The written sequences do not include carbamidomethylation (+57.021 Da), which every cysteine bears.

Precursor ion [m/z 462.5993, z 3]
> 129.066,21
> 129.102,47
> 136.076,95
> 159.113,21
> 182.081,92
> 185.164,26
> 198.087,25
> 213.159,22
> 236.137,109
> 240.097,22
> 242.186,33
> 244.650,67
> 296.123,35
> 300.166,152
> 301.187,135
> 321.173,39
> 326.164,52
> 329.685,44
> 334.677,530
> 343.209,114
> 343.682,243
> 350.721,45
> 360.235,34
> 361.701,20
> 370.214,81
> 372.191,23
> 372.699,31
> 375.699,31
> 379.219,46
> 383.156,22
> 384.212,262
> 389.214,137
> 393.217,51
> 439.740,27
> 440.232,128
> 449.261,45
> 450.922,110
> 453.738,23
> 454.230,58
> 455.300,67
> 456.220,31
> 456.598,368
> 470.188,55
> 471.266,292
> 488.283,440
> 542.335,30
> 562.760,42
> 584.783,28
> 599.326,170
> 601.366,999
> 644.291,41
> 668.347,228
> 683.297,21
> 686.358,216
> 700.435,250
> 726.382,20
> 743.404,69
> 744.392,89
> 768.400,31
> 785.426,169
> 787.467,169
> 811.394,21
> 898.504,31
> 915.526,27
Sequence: RSVQQSVIVNQK
Confidence in the match: 0.99
Modifications: none; Chemical formula: C58H104N20O19; Mass error: -1.9 ppm; Intensity explained: 76%; Bond coverage: 7 of 11; Residues the ladder does not order: R1-V3, N10-K12
Peak assignments:
> 129.066,21 [?]
> 129.102,47 [y1-H2O]
> 136.076,95 [?]
> 159.113,21 [?]
> 182.081,92 [?]
> 185.164,26 [internal-VI-CO]
> 198.087,25 [?]
> 213.159,22 [internal-VI]
> 236.137,109 [b4²⁺]
> 240.097,22 [?]
> 242.186,33 [?]
> 244.650,67 [?]
> 296.123,35 [?]
> 300.166,152 [b5²⁺]
> 301.187,135 [y5²⁺]
> 321.173,39 [?]
> 326.164,52 [?]
> 329.685,44 [?]
> 334.677,530 [b6-H2O²⁺]
> 343.209,114 [b3]
> 343.682,243 [b6²⁺]
> 350.721,45 [y6²⁺]
> 360.235,34 [?]
> 361.701,20 [?]
> 370.214,81 [?]
> 372.191,23 [y3-NH3]
> 372.699,31 [?]
> 375.699,31 [?]
> 379.219,46 [?]
> 383.156,22 [?]
> 384.212,262 [b7-H2O²⁺]
> 389.214,137 [y3]
> 393.217,51 [b7²⁺]
> 439.740,27 [?]
> 440.232,128 [?]
> 449.261,45 [y8-H2O²⁺]
> 450.922,110 [?]
> 453.738,23 [?]
> 454.230,58 [?]
> 455.300,67 [?]
> 456.220,31 [?]
> 456.598,368 [parent-H2O³⁺]
> 470.188,55 [?]
> 471.266,292 [b4]
> 488.283,440 [y4]
> 542.335,30 [?]
> 562.760,42 [?]
> 584.783,28 [?]
> 599.326,170 [b5]
> 601.366,999 [y5]
> 644.291,41 [?]
> 668.347,228 [b6-H2O]
> 683.297,21 [?]
> 686.358,216 [b6]
> 700.435,250 [y6]
> 726.382,20 [?]
> 743.404,69 [?]
> 744.392,89 [?]
> 768.400,31 [b7-NH3]
> 785.426,169 [b7]
> 787.467,169 [y7]
> 811.394,21 [?]
> 898.504,31 [b8]
> 915.526,27 [y8]

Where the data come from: Sample conditions: run type: standard. Precursors were fragmented using HCD. Sample: chemically synthesised peptides.